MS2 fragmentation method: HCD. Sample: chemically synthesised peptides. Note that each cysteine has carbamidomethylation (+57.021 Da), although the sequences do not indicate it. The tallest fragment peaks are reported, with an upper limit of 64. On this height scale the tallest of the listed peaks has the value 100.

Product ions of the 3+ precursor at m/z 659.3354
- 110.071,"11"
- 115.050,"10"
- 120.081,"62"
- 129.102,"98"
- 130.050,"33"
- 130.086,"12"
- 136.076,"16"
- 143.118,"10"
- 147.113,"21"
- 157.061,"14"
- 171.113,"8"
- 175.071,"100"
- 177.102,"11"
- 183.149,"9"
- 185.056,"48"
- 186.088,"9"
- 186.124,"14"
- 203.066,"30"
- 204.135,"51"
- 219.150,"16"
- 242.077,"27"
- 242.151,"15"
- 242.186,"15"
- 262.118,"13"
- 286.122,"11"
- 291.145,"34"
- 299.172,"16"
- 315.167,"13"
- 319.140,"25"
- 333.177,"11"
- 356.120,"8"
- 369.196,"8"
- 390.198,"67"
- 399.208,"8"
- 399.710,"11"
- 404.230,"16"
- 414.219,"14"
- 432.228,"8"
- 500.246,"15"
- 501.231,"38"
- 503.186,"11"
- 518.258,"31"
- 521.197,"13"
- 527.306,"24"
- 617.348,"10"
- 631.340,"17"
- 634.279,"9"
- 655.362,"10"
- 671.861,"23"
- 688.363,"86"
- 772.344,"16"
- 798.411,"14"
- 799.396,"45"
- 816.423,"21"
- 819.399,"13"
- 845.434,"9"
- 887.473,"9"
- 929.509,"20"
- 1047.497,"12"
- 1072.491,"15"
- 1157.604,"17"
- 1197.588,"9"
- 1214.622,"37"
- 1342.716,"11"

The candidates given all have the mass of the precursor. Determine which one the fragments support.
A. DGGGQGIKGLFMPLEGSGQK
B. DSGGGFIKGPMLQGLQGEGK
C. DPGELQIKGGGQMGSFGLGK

B - DSGGGFIKGPMLQGLQGEGK. Per candidate, the matched b and y ions number 1 for A, 19 for B and 2 for C.

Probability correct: 0.99
Matched peaks: 115.05 [int. GG], 120.08 [immonium F], 129.10 [y(1)-H2O], 130.09 [y(1)-NH3], 143.12 [int. GL-CO], 147.11 [y(1)], 171.11 [int. GL], 175.07 [a(2)], 185.06 [b(2)-H2O], 186.09 [int. QG], 186.12 [y(2)-H2O], 203.07 [b(2)], 204.14 [y(2)], 242.08 [b(3)-H2O], 242.15 [int. LQ], 242.19 [int. IK], 262.12 [int. GGF], 286.12 [int. GPM], 299.17 [int. LQG], 315.17 [y(3)-H2O], 319.14 [int. GGGF], 333.18 [y(3)], 356.12 [b(5)-H2O], 390.20 [y(4)], 399.21 [int. GPML], 399.71 [y(8)-H2O++], 414.22 [int. KGPM], 500.25 [y(5)-H2O], 501.23 [y(5)-NH3], 503.19 [b(6)-H2O], 518.26 [y(5)], 521.20 [b(6)], 631.34 [y(6)], 634.28 [b(7)], 671.86 [y(13)++], 688.36 [y(7)], 798.41 [y(8)-H2O], 799.40 [y(8)-NH3], 816.42 [y(8)], 819.40 [b(9)], 887.47 [y(18)++], 929.51 [y(9)], 1047.50 [b(11)], 1157.60 [y(11)], 1197.59 [y(12)-NH3], 1214.62 [y(12)], 1342.72 [y(13)]